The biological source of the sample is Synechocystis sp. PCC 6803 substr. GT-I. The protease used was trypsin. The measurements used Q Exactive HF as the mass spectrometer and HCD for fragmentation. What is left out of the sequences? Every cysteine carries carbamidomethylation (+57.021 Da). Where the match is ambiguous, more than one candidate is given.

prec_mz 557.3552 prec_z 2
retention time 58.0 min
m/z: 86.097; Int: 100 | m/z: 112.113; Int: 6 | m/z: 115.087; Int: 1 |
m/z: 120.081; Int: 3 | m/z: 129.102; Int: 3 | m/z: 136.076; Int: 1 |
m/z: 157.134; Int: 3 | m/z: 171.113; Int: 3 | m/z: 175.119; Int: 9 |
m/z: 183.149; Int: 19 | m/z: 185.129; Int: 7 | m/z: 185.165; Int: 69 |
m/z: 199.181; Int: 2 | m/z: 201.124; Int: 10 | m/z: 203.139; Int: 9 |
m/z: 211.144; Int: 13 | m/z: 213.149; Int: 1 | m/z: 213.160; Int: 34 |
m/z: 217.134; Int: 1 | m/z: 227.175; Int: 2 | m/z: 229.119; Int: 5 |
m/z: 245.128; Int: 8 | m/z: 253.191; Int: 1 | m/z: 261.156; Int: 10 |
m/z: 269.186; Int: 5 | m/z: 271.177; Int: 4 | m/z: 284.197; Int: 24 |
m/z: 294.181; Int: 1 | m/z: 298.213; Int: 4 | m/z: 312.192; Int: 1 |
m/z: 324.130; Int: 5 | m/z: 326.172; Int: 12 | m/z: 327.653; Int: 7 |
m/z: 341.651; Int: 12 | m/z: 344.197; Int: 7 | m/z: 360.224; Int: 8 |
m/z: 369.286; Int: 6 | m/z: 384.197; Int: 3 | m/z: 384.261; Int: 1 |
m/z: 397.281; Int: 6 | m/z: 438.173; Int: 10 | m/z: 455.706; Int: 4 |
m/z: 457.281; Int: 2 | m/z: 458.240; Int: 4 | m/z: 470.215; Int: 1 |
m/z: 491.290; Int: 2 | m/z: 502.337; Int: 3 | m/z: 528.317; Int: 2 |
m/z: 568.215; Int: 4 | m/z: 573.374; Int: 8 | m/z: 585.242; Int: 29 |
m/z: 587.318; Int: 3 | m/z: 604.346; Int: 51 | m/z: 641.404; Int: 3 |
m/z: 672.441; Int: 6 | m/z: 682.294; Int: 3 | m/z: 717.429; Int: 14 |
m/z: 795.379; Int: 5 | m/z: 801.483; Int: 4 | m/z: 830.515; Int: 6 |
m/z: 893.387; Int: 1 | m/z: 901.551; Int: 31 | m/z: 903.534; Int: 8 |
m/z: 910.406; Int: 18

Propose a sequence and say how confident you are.
LVALLPFVNK [near certain, 99%]

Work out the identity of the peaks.
immonium L/I at 86.097, immonium F at 120.081, y1-H2O at 129.102, AL-CO internal at 157.134, VA internal at 171.113, LP-CO internal at 183.149, AL internal at 185.129, a2 at 185.165, LL-CO internal at 199.181, LP internal at 211.144, b2 at 213.160, PF-CO internal at 217.134, LL internal at 227.175, PF internal at 245.128, y2 at 261.156, b3 at 284.197, ALL internal at 298.213, PFV internal at 344.197, y3 at 360.224, a4 at 369.286, b4 at 397.281, LPFV internal at 457.281, PFVN internal at 458.240, y5-NH3 at 587.318, y5 at 604.346, y6 at 717.429, y7 at 830.515, y8 at 901.551